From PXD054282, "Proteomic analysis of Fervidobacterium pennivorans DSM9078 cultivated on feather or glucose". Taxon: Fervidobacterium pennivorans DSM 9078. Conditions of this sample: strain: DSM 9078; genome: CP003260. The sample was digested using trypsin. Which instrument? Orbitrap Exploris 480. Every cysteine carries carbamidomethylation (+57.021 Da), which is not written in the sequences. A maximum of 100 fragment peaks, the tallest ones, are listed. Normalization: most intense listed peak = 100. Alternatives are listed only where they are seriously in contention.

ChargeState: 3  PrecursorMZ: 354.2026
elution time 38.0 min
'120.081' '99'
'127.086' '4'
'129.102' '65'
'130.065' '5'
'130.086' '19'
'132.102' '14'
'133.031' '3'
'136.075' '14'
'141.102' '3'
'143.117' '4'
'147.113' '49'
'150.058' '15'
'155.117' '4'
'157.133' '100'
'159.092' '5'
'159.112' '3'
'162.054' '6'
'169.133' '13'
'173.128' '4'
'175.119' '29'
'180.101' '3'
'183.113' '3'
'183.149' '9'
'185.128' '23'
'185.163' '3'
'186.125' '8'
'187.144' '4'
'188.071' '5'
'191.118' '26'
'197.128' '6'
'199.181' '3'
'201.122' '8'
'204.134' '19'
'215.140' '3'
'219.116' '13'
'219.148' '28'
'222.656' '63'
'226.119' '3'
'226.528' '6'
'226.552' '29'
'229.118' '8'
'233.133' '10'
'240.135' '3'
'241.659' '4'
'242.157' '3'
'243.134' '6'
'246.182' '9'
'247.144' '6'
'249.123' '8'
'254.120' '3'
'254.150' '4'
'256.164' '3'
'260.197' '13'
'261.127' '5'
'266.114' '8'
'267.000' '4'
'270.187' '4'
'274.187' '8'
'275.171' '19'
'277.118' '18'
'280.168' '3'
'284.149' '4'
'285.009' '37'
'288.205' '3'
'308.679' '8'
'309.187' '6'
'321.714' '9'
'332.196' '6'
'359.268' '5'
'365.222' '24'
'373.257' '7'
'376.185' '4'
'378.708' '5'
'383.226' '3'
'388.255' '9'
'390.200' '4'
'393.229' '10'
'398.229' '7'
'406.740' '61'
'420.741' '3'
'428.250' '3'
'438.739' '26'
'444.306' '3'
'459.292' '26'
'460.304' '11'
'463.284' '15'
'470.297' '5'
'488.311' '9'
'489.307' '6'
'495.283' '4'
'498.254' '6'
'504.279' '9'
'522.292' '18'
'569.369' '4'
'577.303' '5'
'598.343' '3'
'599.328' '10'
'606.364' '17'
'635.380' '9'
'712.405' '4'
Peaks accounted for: y1 = 175.119, y3 = 444.306, y3²⁺ = 222.656, y4²⁺ = 280.168, y5²⁺ = 308.679, y6²⁺ = 365.222, y7²⁺ = 438.739, y8²⁺ = 495.283, b2 = 185.128, y5-H2O = 598.343, y5-NH3 = 599.328, y6-NH3 = 712.405, y7-CH4SO²⁺ = 406.740, y8-CH4SO²⁺ = 463.284, a2 = 157.133
Best hit: ALM(+15.99)IGDLRR
Est. probability: 0.99
Could also be: nothing close
Chemical formula: C44H81N15O13S | Theoretical neutral mass: 1059.5859 Da | Error: +0.1 ppm | Bond coverage: 7 of 8 | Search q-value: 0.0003 | Protein match: Acyltransferase 3 domain-containing protein (Ferpe_1858, H9UEG5) | Protein's organism: Fervidobacterium pennivorans | Order not shown by the fragments: L7-R8